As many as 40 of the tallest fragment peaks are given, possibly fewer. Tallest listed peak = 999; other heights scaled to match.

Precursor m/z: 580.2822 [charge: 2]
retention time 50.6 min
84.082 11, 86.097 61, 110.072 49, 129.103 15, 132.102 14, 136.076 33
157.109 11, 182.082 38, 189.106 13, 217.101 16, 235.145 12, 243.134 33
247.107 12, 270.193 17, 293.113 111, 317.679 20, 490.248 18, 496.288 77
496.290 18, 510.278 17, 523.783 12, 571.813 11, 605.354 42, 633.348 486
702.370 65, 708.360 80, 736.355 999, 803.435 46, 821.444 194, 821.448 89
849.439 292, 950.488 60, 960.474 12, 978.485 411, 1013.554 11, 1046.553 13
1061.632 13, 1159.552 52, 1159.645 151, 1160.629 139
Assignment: RLPEHCIEY 99%
Elemental formula: C51H78N14O15S
Mass error: +0.6 ppm
Share of listed intensity explained: 79%
Cleavages seen: 6 of 8
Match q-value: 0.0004
Protein: NEDD8-activating enzyme E1 catalytic subunit (UBA3, Q8TBC4)
Species: Homo sapiens
What each peak is: 182.082 y1 +Y, 270.193 b2 +RL, 496.288 b4 +PE, 633.348 b5 +H, 736.355 b6 +C, 849.439 b7 +I, 978.485 b8 +E, 293.113 y2-H2O, 960.474 b8-H2O, 605.354 a5, 708.360 a6, 821.448 a7, 950.488 a8, 1159.552 precursor, 189.106 internal CI-CO, 217.101 internal CI, 243.134 internal IE, 86.097 Imm-L/I, 110.072 Imm-H, 136.076 Imm-Y

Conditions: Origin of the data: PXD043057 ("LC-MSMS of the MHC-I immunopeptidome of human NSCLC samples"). Species: Homo sapiens. Keep in mind that nobody digested this sample with a protease before measuring it. Spectra were acquired on orbitrap.